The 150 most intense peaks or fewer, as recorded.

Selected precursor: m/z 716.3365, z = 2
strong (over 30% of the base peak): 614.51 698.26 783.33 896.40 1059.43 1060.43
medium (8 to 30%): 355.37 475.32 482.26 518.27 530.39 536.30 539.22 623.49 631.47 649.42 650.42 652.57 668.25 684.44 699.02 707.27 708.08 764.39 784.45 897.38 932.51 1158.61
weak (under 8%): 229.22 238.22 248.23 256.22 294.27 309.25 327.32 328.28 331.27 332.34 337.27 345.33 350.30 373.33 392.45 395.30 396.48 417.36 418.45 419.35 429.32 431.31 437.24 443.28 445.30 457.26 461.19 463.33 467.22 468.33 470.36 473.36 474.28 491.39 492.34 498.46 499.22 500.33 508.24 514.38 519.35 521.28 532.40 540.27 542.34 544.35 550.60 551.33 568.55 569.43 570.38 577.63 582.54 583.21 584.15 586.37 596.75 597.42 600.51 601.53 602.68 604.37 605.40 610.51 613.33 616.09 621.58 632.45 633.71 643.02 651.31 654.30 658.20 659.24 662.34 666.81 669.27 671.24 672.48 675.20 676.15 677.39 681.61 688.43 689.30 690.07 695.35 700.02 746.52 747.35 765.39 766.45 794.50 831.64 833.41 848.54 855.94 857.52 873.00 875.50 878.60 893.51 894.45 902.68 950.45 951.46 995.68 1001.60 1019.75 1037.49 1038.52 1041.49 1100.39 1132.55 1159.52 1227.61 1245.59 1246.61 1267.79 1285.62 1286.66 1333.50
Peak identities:
b3-H2O 256.22
y2 294.27
b4 373.33
y3 395.30
y3 iso1 396.48
y4 482.26
a5 508.24
b5-H2O 518.27
b5-H2O iso1 519.35
y9²⁺ 530.39
b5 536.30
y5 539.22
y5 iso1 540.27
y11-H2O²⁺ 614.51
y11²⁺ 623.49
b6-H2O 631.47
b6-H2O iso1 632.45
b6 649.42
y6 668.25
y6 iso1 669.27
prec-H2O²⁺ 707.27
b7 764.39
y7 783.33
y7 iso1 784.45
b8-H2O 875.50
b8 893.51
b8 iso1 894.45
y8 896.40
y8 iso1 897.38
b9-H2O 932.51
b9 950.45
b10 1037.49
b10 iso1 1038.52
y9-H2O 1041.49
y9 1059.43
y9 iso1 1060.43
y10 1158.61
y10 iso1 1159.52
y11 1245.59
y11 iso1 1246.61
b12 1285.62
b12 iso1 1286.66
Suggested sequence: VSSVYIDEGSTM[Oxidation]K, 0.99
Mods: oxidation on M12
Formula: C60H98N14O24S
Calculated mass: 1430.6599 Da
Mass error: -1.0 ppm
Share of listed intensity explained: 60%
Order not shown by the fragments: V1-S2

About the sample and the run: The study covers Bathymodiolus thermophilus and Bathymodiolus azoricus. Experimental condition: material: gill tissue. Proteins were digested with trypsin. Fragment m/z values are accurate only to about 0.5.